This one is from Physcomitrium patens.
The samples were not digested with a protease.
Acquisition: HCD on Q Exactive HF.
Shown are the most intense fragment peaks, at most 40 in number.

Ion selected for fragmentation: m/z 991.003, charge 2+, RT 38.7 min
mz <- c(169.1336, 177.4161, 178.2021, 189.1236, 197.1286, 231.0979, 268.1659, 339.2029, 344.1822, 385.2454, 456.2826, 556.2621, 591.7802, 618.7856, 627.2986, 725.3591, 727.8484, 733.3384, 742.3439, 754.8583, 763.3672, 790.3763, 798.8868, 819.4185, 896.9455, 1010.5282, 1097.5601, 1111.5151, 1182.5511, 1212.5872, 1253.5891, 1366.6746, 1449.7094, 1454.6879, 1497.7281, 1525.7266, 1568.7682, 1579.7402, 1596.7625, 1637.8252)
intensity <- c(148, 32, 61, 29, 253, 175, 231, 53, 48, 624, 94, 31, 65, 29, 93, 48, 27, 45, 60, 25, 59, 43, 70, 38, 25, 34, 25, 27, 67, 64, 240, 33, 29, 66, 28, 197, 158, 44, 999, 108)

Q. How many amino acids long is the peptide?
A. It has 19 residues.

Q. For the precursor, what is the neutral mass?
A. That works out to 1979.991 Da: (m/z − 1.00728) × 2.

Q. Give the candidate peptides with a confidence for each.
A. TEIPAENRVSDNQAAPVAV (confidence 99%)

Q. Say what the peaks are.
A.
y2	189.1236
y4	385.2454
y5	456.2826
y16	1637.8252
y16++	819.4185
b2	231.0979
b3	344.1822
b9	1010.5282
b10	1097.5601
b11	1212.5872
b13	1454.6879
b13++	727.8484
b14	1525.7266
b14++	763.3672
b15	1596.7625
b15++	798.8868
b17++	896.9455
b14-NH3++	754.8583
b15-NH3	1579.7402
b15-NH3++	790.3763
a14	1497.7281
a15	1568.7682
int(PV-CO)	169.1336
int(PV)	197.1286
int(APV)	268.1659
int(AAPV)	339.2029

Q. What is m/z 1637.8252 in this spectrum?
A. m/z 1637.8252 = y16; the last 16 residues (PAENRVSDNQAAPVAV), charge 1+.

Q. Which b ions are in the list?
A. b2, b3, b9, b10, b11, b13, b14, b15 and b17.

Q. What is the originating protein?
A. AAA+ ATPase domain-containing protein (LOC112289611, A0A2K1JRS8), residues 680 to 698.

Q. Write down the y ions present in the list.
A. y2, y4, y5 and y16.